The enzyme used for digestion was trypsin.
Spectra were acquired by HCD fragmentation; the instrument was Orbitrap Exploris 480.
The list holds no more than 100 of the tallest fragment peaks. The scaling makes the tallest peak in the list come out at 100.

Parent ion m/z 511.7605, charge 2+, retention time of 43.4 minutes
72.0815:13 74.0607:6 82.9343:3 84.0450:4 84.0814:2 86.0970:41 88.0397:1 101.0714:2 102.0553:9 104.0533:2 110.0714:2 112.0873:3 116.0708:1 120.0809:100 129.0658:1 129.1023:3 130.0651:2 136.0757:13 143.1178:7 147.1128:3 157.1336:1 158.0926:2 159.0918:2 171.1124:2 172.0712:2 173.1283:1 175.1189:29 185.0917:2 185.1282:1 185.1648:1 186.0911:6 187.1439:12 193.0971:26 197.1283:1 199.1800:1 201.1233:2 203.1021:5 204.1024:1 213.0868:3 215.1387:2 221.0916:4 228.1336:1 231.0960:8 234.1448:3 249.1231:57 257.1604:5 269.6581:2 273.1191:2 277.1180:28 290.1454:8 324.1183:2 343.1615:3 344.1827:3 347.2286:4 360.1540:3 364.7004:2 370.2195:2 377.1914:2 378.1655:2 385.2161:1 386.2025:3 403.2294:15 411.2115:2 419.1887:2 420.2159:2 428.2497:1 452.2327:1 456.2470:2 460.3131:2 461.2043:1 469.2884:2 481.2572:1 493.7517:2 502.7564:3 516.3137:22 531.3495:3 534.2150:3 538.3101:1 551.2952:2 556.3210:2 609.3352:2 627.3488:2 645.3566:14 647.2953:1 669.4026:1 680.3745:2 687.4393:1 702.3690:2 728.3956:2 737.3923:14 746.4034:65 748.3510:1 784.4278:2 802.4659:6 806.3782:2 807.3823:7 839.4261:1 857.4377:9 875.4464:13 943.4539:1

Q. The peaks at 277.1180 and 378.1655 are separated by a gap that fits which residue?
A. The gap comes to 101.0475. The residue that fits is threonine (T), residue mass 101.0477.

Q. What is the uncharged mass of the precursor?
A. Take the m/z, subtract 1.00728, multiply what remains by 2, and you get 1021.506 Da.

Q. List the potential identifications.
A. FETEILDR (0.99)

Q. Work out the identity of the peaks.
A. y1+ = 175.1189, y2+ = 290.1454, y3+ = 403.2294, y4+ = 516.3137, y5+ = 645.3566, y6+ = 746.4034, y7+ = 875.4464, b2+ = 277.1180, b3+ = 378.1655, y1-NH3+ = 158.0926, y2-NH3+ = 273.1191, y3-H2O+ = 385.2161, y3-NH3+ = 386.2025, y5-H2O+ = 627.3488, y6-H2O+ = 728.3956, y6-H2O++ = 364.7004, y7-H2O+ = 857.4377, b3-H2O+ = 360.1540, a2+ = 249.1231, parent-H2O++ = 502.7564, int ET-CO = 203.1021, int ET-H2O = 213.0868, int ET = 231.0960, int TEI = 344.1827, imm. T = 74.0607, imm. E-H2O = 84.0450, imm. L/I = 86.0970, imm. D = 88.0397, imm. E = 102.0553, imm. R-NH3 = 112.0873, imm. F = 120.0809

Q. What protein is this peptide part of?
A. D-isomer specific 2-hydroxyacid dehydrogenase, NAD-binding protein (Pden_2196, A1B444), residues 21 to 28.

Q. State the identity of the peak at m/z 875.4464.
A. Ion: y7+. m/z: 875.4464. Corresponds to the last 7 residues (ETEILDR), charge 1+.

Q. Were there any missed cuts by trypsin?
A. Count: 0.